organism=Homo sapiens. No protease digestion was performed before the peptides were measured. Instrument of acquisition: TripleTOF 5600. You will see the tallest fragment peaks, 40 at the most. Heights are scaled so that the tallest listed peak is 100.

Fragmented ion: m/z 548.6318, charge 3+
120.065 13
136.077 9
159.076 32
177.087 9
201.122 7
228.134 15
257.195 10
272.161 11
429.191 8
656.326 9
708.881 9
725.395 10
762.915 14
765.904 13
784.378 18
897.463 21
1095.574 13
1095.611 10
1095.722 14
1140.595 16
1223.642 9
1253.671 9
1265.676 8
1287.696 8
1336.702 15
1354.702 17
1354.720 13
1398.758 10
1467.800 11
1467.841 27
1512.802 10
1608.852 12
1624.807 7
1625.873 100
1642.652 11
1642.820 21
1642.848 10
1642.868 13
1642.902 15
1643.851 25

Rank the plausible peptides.
  INQYHQLKDITLGT (very high, 99%)

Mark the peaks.
120.065 -> y1 | 136.077 -> imm. Y | 159.076 -> y2-H2O | 177.087 -> y2 | 228.134 -> b2 | 272.161 -> y3-H2O | 429.191 -> internal-QYH | 656.326 -> b5 | 708.881 -> y12++ | 725.395 -> b12-H2O++ | 762.915 -> b13++ | 765.904 -> y13++ | 784.378 -> b6 | 897.463 -> b7 | 1140.595 -> b9 | 1253.671 -> b10 | 1336.702 -> b11-H2O | 1354.720 -> b11 | 1398.758 -> y12-H2O | 1467.800 -> b12 | 1512.802 -> y13-H2O

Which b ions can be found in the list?
b2, b5, b6, b7, b9, b10, b11, b12 and b13.